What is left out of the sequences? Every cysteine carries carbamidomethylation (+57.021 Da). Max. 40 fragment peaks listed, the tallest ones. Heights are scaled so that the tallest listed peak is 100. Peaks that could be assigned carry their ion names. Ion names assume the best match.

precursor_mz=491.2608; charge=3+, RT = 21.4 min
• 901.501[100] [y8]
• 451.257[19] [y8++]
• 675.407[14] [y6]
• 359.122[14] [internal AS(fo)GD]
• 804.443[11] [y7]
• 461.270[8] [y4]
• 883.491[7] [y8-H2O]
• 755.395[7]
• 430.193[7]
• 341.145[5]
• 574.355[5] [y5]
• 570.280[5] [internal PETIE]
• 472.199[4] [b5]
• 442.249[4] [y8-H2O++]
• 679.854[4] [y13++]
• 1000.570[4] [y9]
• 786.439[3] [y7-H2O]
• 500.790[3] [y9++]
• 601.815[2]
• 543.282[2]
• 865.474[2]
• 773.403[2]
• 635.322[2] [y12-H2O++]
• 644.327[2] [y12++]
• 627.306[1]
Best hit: IAS(fo)GDVPETIEGKK
Certainty: 0.75
Other candidates: (fo)-IASGDVPETIEGKK (confidence 0.10)
Same sequence; the site is what is uncertain.
Protein: Chaperone protein ClpC1, chloroplastic (CLPC1, Q9FI56)
Position in protein: 319-332

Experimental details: Organism of origin: Arabidopsis thaliana. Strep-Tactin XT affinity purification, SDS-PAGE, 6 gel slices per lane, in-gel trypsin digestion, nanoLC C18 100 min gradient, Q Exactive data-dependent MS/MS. Recorded for this sample: material: rosette leaf, StrepTactin affinity eluate. Digest: trypsin. These spectra were measured on Q Exactive.